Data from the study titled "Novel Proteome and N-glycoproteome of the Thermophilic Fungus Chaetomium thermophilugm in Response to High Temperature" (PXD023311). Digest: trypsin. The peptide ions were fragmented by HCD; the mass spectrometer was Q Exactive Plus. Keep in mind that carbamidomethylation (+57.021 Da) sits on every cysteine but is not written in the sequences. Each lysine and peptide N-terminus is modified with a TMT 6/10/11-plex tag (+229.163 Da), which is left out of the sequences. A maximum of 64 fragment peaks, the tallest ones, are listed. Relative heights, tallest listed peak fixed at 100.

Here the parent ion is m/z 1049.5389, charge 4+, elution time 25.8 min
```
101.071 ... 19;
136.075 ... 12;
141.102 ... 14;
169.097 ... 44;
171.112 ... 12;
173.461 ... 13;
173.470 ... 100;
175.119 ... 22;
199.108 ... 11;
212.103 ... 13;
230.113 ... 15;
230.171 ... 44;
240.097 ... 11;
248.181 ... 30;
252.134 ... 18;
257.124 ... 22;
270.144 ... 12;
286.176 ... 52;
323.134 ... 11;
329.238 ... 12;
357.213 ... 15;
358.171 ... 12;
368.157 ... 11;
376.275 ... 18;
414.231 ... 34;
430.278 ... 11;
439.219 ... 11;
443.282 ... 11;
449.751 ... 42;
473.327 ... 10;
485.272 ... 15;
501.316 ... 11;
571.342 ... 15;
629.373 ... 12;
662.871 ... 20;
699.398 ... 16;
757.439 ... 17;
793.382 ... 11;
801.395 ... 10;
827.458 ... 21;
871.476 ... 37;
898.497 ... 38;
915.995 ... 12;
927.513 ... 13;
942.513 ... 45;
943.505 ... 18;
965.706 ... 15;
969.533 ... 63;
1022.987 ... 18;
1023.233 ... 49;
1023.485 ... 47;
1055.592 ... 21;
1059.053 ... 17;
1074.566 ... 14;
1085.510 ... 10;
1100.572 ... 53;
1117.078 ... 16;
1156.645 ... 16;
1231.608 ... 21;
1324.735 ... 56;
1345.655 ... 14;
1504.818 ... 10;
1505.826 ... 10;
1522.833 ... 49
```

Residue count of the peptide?
It contains 36 residues.

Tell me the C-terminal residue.
Arginine, R.

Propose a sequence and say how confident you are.
VNQQQAAMMNQQQQTQQQTTQPTPATLANQQAAALR (90%)

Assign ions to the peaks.
y1 (175.119) | y4 (430.278) | y5 (501.316) | y6 (629.373) | y7 (757.439) | y8 (871.476) | y9 (942.513) | y10 (1055.592) | y11 (1156.645) | y13 (1324.735) | y13++ (662.871) | y15 (1522.833) | b1 (329.238) | b2 (443.282) | b3 (571.342) | b4 (699.398) | b5 (827.458) | b6 (898.497) | b7 (969.533) | b8 (1100.572) | b9 (1231.608) | b10 (1345.655) | y15-H2O (1504.818) | PA-CO internal (141.102) | PA internal (169.097) | PT-CO internal (171.112) | PT internal (199.108) | QT-H2O internal (212.103) | QT internal (230.113) | TPA-H2O internal (252.134) | QQ internal (257.124) | TPA internal (270.144) | ATL internal (286.176) | ATLA internal (357.213) | QQT internal (358.171) | immonium Q (101.071) | cleaved tag (230.171) | y15-H2O 13C (1505.826)

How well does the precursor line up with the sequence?
A theoretical m/z of 1049.5288 puts the error at +9.6 ppm.